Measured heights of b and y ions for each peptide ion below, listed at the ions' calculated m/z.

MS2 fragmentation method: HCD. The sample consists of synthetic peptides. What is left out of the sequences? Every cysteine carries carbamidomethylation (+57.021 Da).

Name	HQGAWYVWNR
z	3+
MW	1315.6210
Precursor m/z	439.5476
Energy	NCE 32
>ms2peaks
175.119 (2000) (y1), 266.125 (2000) (b2), 287.658 (200) (y4^2+),
289.162 (1500) (y2), 290.635 (200) (b5^2+), 323.146 (700) (b3),
394.183 (3000) (b4), 475.241 (10000) (y3), 574.310 (5200) (y4),
580.263 (3501) (b5), 737.373 (1600) (y5), 743.326 (2300) (b6),
842.394 (200) (b7)

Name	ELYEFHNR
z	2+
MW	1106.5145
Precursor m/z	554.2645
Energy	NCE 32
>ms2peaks
175.119 (1300) (y1), 243.134 (2800) (b2), 287.148 (1500) (y4^2+),
289.162 (2800) (y2), 351.670 (600) (y5^2+), 406.197 (500) (b3),
426.221 (5098) (y3), 433.201 (3999) (y6^2+), 489.743 (1000) (y7^2+),
535.240 (200) (b4), 573.289 (9302) (y4), 702.332 (8101) (y5),
865.395 (10000) (y6), 978.479 (400) (y7)

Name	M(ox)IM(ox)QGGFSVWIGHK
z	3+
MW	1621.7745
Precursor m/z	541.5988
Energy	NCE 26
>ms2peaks
147.113 (800) (y1), 261.127 (1500) (b2), 284.172 (300) (y2),
320.682 (2400) (y5^2+), 341.193 (2300) (y3), 370.216 (1300) (y6^2+),
408.162 (700) (b3), 413.732 (1400) (y7^2+), 454.277 (3601) (y4),
487.266 (1000) (y8^2+), 515.777 (300) (y9^2+), 544.288 (1200) (y10^2+),
593.242 (200) (b5), 608.317 (1500) (y11^2+), 640.357 (10000) (y5),
650.264 (2400) (b6), 681.835 (6699) (y12^2+), 738.377 (1200) (y13^2+),
739.425 (2200) (y6), 797.332 (900) (b7), 826.457 (2700) (y7),
884.364 (1000) (b8), 983.432 (900) (b9), 1087.568 (700) (y10)

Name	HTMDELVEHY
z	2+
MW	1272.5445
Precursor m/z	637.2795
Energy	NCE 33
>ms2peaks
182.081 (800) (y1), 239.114 (6201) (b2), 319.140 (10000) (y2),
370.154 (300) (b3), 448.183 (3401) (y3), 485.181 (1200) (b4),
546.743 (2300) (b9^2+), 547.251 (2100) (y4), 614.224 (2300) (b5),
660.335 (800) (y5), 727.308 (3601) (b6), 789.378 (800) (y6),
826.376 (3000) (b7), 904.405 (900) (y7), 955.419 (4800) (b8),
1035.445 (2500) (y8), 1092.478 (200) (b9), 1136.493 (2600) (y9)

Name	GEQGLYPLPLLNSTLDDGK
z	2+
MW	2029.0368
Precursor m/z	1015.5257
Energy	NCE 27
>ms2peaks
187.071 (1000) (b2), 204.134 (400) (y2), 315.130 (700) (b3),
319.161 (300) (y3), 372.151 (1000) (b4), 434.188 (500) (y4),
485.235 (2400) (b5), 547.272 (300) (y5), 586.812 (400) (y11^2+),
648.299 (3301) (b6), 691.880 (500) (y13^2+), 735.352 (500) (y7),
745.352 (200) (b7), 773.412 (1600) (y14^2+), 849.395 (800) (y8),
858.436 (900) (b8), 922.494 (100) (y17^2+), 962.479 (700) (y9),
1068.572 (100) (b10), 1172.616 (3999) (y11), 1181.656 (200) (b11),
1285.700 (400) (y12), 1382.731 (10000) (b13), 1545.816 (2300) (y14),
1658.900 (100) (y15), 1715.921 (200) (y16)

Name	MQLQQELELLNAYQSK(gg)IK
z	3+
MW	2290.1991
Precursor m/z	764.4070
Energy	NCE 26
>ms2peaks
147.113 (1500) (y1), 260.106 (7002) (b2), 260.197 (900) (y2),
373.190 (2300) (b3), 440.748 (500) (y6^2+), 476.267 (600) (y7^2+),
501.249 (2000) (b4), 502.335 (800) (y3), 533.288 (2300) (y8^2+),
589.367 (3601) (y4), 589.830 (900) (y9^2+), 629.308 (700) (b5),
646.372 (800) (y10^2+), 717.425 (3999) (y5), 758.350 (2300) (b6),
767.435 (600) (y12^2+), 831.957 (700) (y13^2+), 871.434 (1700) (b7),
880.489 (7700) (y6), 895.986 (2300) (y14^2+), 951.526 (6602) (y7),
960.015 (3401) (y15^2+), 1000.477 (5898) (b8), 1016.557 (8599) (y16^2+),
1065.569 (10000) (y8), 1080.587 (900) (y17^2+), 1113.561 (4299) (b9),
1178.653 (2500) (y9), 1226.645 (1000) (b10), 1291.737 (800) (y10),
1420.779 (400) (y11)

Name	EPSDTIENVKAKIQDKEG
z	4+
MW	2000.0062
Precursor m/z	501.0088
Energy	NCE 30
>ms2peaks
205.082 (235) (y2), 227.103 (471) (b2), 333.177 (1294) (y3),
345.177 (471) (y6^2+), 409.224 (353) (y7^2+), 410.566 (1059) (y11^3+),
444.743 (1294) (y8^2+), 448.204 (1059) (y4), 453.581 (3059) (y12^3+),
491.275 (5884) (y13^3+), 508.790 (2235) (y9^2+), 524.958 (7178) (y14^3+),
558.325 (1177) (y10^2+), 563.300 (3176) (y15^3+), 576.262 (706) (y5),
592.311 (5059) (y16^3+), 615.346 (3999) (y11^2+), 624.662 (471) (y17^3+),
656.841 (471) (b12^2+), 679.867 (10000) (y12^2+), 689.346 (823) (y6),
736.409 (4236) (y13^2+), 786.933 (3293) (y14^2+), 817.441 (588) (y7),
844.447 (588) (y15^2+), 888.479 (1294) (y8), 1016.573 (471) (y9)

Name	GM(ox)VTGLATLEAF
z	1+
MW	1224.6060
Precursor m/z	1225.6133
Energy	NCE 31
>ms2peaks
166.086 (1505) (y1), 205.064 (6343) (b2), 304.133 (4731) (b3),
405.180 (6021) (b4), 462.202 (4517) (b5), 575.286 (8818) (b6),
646.323 (10000) (b7), 747.371 (6128) (b8), 860.455 (2581) (b9),
989.497 (1398) (b10), 1060.534 (1398) (b11)

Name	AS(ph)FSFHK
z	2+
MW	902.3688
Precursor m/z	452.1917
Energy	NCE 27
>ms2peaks
147.113 (3501) (y1), 239.043 (600) (b2), 284.172 (3401) (y2),
333.174 (1100) (y5^2+), 431.240 (2200) (y3), 518.272 (10000) (y4),
665.341 (2600) (y5), 832.339 (300) (y6)

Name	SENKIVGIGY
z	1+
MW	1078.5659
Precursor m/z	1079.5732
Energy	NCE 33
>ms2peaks
217.082 (1801) (b2), 331.125 (2200) (b3), 459.220 (3899) (b4),
572.304 (10000) (b5), 671.372 (4500) (b6), 728.394 (2300) (b7),
841.478 (2500) (b8)